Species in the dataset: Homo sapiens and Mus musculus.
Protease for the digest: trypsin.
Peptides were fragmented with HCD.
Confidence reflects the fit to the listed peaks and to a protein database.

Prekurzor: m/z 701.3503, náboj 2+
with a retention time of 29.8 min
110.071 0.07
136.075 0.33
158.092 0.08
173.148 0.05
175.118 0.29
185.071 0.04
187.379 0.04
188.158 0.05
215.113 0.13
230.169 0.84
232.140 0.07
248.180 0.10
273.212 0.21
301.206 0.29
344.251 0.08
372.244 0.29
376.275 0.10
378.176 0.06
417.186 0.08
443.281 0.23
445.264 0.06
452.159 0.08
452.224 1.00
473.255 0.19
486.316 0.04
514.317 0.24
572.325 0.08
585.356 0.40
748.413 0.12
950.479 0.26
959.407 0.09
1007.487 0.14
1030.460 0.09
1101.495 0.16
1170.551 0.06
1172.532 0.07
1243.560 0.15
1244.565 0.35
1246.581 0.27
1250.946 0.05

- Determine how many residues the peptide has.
  It contains 12 residues.

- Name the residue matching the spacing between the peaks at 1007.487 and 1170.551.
  The step is 163.064; tyrosine (Y) has residue mass 163.063 and matches it.

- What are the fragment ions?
  452.22 y4 | 230.17 intact tag | 585.36 b5 | 136.08 immonium Y | 301.21 b1 | 175.12 y1 | 372.24 b2 | 950.48 b8 | 514.32 b4 | 443.28 b3 | 273.21 a1 | 1101.50 y11 | 1007.49 b9 | 215.11 y2-17 | 748.41 b6 | 1030.46 y10 | 959.41 y9 | 344.25 a2 | 158.09 y1-17 | 232.14 y2 | 1170.55 b10 | 378.18 y3-17

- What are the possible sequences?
  #1 (+229.16)-AAAAAYSDGYGR, probability 99%

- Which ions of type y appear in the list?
  y1, y2, y4, y9, y10 and y11.

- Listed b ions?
  b1, b2, b3, b4, b5, b6, b8, b9 and b10.

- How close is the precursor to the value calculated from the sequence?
  Calculated m/z 701.3516 implies an error of -1.9 ppm.